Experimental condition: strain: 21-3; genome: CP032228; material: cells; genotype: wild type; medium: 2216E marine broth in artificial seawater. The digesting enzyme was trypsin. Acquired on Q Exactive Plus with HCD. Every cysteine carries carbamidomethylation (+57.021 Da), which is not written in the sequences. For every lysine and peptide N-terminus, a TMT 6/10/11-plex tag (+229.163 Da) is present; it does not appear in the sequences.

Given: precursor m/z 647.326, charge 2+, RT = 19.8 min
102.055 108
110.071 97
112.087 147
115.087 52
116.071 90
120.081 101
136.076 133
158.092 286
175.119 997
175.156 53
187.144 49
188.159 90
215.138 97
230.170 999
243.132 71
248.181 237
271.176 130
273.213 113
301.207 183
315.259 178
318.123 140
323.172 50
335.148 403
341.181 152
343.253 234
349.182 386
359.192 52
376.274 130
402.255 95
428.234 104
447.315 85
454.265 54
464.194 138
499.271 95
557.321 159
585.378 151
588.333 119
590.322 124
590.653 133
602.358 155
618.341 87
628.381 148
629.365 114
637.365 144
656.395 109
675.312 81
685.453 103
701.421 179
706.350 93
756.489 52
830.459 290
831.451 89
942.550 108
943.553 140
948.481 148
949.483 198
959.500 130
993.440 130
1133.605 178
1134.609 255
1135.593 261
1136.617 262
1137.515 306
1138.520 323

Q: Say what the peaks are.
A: [(175.119, "y1"), (335.148, "y2"), (464.194, "y3"), (993.440, "y7"), (301.207, "b1"), (402.255, "b2"), (588.333, "b3"), (701.421, "b4"), (830.459, "b5"), (959.500, "b6"), (158.092, "y1-17"), (318.123, "y2-17"), (273.213, "a1"), (102.055, "imm. E"), (112.087, "imm. R-17"), (230.170, "tag ion")]

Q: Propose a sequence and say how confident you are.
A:
1. ATWLEECR, probability 99%

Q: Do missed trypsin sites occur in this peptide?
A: Count: 0.